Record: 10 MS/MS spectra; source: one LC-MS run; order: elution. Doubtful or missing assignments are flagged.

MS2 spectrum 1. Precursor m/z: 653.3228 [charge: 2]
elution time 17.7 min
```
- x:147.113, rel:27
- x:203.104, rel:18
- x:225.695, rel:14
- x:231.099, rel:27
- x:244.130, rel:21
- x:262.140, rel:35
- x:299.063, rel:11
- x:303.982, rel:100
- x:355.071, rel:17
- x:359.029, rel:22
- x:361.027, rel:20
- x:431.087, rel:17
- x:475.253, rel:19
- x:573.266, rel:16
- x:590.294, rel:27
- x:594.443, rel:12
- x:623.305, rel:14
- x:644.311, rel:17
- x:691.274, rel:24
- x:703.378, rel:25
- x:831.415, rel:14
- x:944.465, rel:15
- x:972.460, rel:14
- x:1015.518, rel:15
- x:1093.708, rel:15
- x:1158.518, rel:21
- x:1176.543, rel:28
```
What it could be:
1. KDETVQEAAADK selected as M+1 [confident, 99%]
Calculated mass: 1303.6256 Da
Marked peaks:
- y1, 147.11
- y2, 262.14
- y5, 475.25
- y8, 831.42
- y11, 1176.54
- b2, 244.13
- b9, 972.46
- b11, 1158.52
- a9, 944.47
- prec-NH3(2+), 644.31

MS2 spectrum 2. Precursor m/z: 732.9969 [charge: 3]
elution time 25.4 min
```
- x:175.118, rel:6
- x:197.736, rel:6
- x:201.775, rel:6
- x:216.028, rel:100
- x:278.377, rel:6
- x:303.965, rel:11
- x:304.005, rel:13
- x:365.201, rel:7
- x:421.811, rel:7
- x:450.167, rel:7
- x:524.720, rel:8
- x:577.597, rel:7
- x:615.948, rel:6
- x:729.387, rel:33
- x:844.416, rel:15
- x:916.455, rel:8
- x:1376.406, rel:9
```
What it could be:
1. KAEDEM[+15.9949]SGTTSQADPVDATAR selected as M+1 [possible, 60%]
2. another sequence or form [possible, 40%]
Marked peaks:
- y1, 175.12
- y7, 729.39
- y7(2+), 365.20
- y8, 844.42
- b10-H2O(2+), 524.72

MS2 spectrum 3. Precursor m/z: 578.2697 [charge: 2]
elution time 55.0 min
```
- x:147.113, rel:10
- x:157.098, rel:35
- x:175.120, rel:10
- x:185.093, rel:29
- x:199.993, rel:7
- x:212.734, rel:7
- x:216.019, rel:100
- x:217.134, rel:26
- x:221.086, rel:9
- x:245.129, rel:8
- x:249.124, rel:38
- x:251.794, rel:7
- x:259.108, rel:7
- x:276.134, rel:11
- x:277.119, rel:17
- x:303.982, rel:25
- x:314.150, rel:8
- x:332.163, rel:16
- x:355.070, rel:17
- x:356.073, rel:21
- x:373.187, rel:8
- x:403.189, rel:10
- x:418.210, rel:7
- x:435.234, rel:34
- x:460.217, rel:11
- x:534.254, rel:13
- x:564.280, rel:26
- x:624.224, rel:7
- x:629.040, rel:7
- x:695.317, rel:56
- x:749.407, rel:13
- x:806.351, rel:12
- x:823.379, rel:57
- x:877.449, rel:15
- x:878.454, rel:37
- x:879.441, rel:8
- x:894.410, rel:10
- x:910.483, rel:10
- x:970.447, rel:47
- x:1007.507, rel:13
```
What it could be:
1. SPFQMEPYR selected as M+1 [confident, 99%]
Calculated mass: 1153.5226 Da
Marked peaks:
- y1, 175.12
- y3, 435.23
- y4, 564.28
- y5, 695.32
- y6, 823.38
- y7, 970.45
- y8(2+), 534.25
- b2, 185.09
- b3, 332.16
- b4, 460.22
- y3-NH3, 418.21
- y6-NH3, 806.35
- y6-H2O(2+), 403.19
- b3-H2O, 314.15
- a2, 157.10
- internal PF-CO, 217.13
- internal PF, 245.13
- internal FQ, 276.13
- internal PFQ, 373.19

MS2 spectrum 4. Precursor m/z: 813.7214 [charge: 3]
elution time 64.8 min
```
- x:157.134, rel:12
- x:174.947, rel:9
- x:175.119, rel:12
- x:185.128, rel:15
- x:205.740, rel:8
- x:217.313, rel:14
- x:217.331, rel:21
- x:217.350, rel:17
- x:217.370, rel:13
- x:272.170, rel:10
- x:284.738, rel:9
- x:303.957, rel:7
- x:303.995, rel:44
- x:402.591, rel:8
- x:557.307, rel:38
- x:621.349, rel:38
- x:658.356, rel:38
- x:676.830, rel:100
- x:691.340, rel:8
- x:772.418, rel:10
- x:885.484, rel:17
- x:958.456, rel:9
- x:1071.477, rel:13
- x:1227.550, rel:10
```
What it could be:
1. ALITDSGTHEDSYYNITPAVDR selected as M+1 [probable, 90%]
Calculated mass: 2437.1397 Da
Marked peaks:
- y1, 175.12
- y5, 557.31
- y6, 658.36
- y8, 885.48
- b2, 185.13
- b12, 1227.55
- a2, 157.13

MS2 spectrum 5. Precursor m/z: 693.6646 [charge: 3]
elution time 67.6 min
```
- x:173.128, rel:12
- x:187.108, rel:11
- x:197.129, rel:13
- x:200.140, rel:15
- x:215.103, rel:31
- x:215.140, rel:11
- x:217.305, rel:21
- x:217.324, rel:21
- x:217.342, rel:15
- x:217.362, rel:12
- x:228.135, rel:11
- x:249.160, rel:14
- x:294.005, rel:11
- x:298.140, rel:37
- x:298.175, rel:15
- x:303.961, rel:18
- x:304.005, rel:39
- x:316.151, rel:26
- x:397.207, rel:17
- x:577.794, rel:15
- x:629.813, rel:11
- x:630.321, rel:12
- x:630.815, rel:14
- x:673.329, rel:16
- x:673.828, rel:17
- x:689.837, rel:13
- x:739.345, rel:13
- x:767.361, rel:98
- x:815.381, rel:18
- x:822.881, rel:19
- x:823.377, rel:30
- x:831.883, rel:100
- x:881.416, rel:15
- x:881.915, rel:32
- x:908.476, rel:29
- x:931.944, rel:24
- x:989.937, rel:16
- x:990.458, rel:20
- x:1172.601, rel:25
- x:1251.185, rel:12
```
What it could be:
1. VDTVEGMSPLAQMEEERR selected as M+2 [probable, 90%]
Calculated mass: 2075.9616 Da
Marked peaks:
- y10(2+), 629.81
- y11(2+), 673.33
- y13(2+), 767.36
- y14(2+), 831.88
- y15(2+), 881.42
- y16(2+), 931.94
- b2, 215.10
- b3, 316.15
- y14-H2O(2+), 822.88
- b3-H2O, 298.14
- b4-H2O, 397.21
- a2, 187.11
- internal SPL, 298.18
- y11(2+) M+1, 673.83
- y14-H2O(2+) M+1, 823.38
- y15(2+) M+1, 881.92

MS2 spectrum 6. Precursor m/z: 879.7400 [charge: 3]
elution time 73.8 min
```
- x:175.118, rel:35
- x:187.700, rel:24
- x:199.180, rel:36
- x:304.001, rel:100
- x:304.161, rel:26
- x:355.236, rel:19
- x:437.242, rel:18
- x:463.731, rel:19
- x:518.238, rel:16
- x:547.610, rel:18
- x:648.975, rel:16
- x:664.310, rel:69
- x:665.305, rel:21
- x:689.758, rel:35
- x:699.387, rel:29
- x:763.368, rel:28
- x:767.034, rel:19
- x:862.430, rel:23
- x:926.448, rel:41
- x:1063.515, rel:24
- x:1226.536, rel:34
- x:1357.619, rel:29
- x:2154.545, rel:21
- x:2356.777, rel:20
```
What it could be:
1. ILQSSTEIGYDAMNGEYVNM[+15.9949]VER selected as M+2 [probable, 90%]
Calculated mass: 2634.1942 Da
Marked peaks:
- y1, 175.12
- y2, 304.16
- y5, 664.31
- y6, 763.37
- y7, 926.45
- y7(2+), 463.73
- y10, 1226.54
- b3, 355.24
- a2, 199.18

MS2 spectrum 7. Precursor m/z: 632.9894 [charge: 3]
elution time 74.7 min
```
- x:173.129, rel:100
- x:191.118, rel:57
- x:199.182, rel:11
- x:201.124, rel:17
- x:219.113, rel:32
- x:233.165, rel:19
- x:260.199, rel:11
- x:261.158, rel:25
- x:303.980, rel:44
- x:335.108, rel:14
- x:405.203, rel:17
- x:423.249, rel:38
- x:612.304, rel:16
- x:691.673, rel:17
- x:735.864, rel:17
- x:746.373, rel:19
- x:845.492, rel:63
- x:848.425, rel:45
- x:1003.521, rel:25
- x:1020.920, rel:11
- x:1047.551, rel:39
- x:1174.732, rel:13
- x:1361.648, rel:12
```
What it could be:
1. TVPQHIM[+15.9949]DVINEELNK selected as M+1 [likely, 75%]
2. another sequence or form [unlikely, 25%]
Marked peaks:
- y2, 261.16
- y6, 746.37
- y12(2+), 735.86
- y14(2+), 848.43
- b2, 201.12
- a2, 173.13

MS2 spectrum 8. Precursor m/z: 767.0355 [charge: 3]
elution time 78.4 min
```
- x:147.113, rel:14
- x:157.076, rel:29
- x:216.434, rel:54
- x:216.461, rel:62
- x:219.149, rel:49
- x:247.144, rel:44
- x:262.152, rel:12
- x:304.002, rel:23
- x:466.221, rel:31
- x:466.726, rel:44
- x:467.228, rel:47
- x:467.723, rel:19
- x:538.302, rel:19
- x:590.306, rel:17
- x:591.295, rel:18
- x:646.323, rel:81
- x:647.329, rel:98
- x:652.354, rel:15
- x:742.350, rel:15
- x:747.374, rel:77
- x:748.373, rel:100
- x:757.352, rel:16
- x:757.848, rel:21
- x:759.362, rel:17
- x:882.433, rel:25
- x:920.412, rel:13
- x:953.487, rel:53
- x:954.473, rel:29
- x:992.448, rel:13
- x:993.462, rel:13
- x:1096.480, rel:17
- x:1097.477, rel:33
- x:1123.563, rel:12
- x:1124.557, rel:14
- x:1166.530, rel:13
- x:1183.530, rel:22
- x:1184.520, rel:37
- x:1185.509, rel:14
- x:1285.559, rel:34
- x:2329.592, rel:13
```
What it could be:
1. QSTNTQVTEGEGIATENPFFK selected as M+1 [probable, 90%]
Calculated mass: 2297.0812 Da
Marked peaks:
- y1, 147.11
- y4, 538.30
- y7, 882.43
- b7, 759.36
- y12-H2O(2+), 646.32

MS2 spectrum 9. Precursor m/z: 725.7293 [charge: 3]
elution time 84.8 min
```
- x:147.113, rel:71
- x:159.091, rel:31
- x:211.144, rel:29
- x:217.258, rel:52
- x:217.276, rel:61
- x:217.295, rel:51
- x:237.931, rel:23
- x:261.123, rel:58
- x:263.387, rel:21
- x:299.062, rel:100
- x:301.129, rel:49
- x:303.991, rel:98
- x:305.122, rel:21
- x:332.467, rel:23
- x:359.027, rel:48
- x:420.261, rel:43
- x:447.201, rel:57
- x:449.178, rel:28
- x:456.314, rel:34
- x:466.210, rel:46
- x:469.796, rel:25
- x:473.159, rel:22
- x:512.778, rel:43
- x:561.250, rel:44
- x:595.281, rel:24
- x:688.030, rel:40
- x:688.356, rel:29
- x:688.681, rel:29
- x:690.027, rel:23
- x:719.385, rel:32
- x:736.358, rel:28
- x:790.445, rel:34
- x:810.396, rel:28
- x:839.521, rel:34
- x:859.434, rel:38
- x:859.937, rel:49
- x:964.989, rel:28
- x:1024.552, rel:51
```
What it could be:
1. ISQEHSPVDLEVHFVPLVK selected as M+2 [likely, 80%]
2. another sequence or form [unlikely, 20%]
Marked peaks:
- y1, 147.11
- y4, 456.31
- y7, 839.52
- y7(2+), 420.26
- y8(2+), 469.80
- b5, 595.28
- b13(2+), 736.36
- b15(2+), 859.43
- prec-NH3(3+), 719.39
- b15(2+) M+1, 859.94

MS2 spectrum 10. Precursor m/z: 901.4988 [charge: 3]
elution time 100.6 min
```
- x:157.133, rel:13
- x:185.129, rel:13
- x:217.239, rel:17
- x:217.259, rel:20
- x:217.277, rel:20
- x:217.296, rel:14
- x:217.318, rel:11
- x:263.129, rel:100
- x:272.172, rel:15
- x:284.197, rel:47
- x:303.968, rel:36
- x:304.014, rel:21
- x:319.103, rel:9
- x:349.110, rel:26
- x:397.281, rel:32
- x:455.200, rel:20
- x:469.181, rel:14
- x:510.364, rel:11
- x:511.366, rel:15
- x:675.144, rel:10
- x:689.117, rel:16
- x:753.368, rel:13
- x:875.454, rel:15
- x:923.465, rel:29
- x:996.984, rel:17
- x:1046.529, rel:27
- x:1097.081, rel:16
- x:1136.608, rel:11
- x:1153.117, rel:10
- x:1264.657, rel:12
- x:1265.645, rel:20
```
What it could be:
1. LAVLPSLHTITLHGNPIVSERDYR selected as M+1 [possible, 60%]
2. another sequence or form [possible, 40%]
Marked peaks:
- y20(2+), 1153.12
- b2, 185.13
- b3, 284.20
- b4, 397.28
- a2, 157.13

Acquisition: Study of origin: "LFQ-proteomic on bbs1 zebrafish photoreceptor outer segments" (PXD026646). The sample was obtained from Danio rerio. Outer segments isolated from dissected retinae, sucrose gradient enrichment, iST kit digestion (trypsin), iRT spike-in; nanoLC C18 (M-Class) on Q Exactive HF-X, DDA top20 HCD, label-free quantification. The sample: material: photoreceptor outer segments (retina); genotype: bbs1 knockout; time: adult, 5 months; extract: sucrose gradient enriched outer segments. Peptides were generated by digestion with trypsin. Fragmentation mode: HCD.